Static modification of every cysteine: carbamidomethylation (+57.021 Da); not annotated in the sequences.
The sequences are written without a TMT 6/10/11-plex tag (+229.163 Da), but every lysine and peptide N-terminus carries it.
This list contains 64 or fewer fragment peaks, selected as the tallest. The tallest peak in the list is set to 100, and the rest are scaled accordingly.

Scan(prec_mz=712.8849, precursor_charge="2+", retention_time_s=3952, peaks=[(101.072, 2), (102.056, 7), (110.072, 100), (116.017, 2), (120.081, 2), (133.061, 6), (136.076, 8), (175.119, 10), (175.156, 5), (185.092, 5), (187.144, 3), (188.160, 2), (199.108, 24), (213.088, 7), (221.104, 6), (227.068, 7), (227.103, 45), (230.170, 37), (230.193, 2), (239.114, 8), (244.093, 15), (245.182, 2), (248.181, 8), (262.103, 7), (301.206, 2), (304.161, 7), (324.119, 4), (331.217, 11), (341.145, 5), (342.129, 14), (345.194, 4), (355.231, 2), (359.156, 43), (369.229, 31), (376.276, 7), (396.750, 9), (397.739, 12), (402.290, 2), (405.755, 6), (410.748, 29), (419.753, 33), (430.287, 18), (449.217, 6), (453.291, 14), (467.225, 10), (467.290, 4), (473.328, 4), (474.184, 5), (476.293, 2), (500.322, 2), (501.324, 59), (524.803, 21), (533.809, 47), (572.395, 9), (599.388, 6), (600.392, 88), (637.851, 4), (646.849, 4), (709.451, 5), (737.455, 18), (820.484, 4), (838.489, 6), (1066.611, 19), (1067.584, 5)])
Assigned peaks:
m/z 110.072: imm. H
m/z 600.392: b4
m/z 501.324: b3
m/z 533.809: b8 2+
m/z 227.103: int. PE
m/z 359.156: y3
m/z 230.170: tag ion
m/z 419.753: b6 2+
m/z 369.229: b5 2+
m/z 410.748: b6-H2O 2+
m/z 199.108: int. PE-CO
m/z 524.803: b8-H2O 2+
m/z 1066.611: b8
m/z 737.455: b5
m/z 430.287: b2
m/z 244.093: y2-H2O
m/z 342.129: y3-NH3
m/z 331.217: b1
m/z 467.225: int. HTLD
m/z 572.395: a4
m/z 239.114: int. HT
m/z 262.103: y2
m/z 102.056: imm. E
m/z 213.088: int. DP
m/z 133.061: y1
m/z 221.104: int. HT-H2O
m/z 185.092: int. DP-CO
m/z 341.145: y3-H2O
m/z 474.184: y4
m/z 820.484: b6-H2O
m/z 473.328: a3
m/z 467.290: b7-H2O 2+
m/z 637.851: b10-H2O 2+
m/z 476.293: b7 2+
m/z 402.290: a2
Rank 1: TVAVHTLDPEN (firm, 99%)
Mods: only the fixed ones
Molecular formula: C59[13C]4H102N15[15N]O21
Backbone bonds with an ion: 10 of 10
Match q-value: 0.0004
Protein: Complement C3 (C3, A0ABI8ASK7)
Protein positions: 942-952
Organism: Felis catus
Neutral mass: 1423.755 Da

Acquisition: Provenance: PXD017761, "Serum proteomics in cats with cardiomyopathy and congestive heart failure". The sample originates from Felis catus. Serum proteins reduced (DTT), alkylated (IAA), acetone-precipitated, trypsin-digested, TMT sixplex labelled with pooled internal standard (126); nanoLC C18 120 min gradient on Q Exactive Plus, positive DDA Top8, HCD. Experimental condition: material: serum. The enzyme used for digestion was trypsin.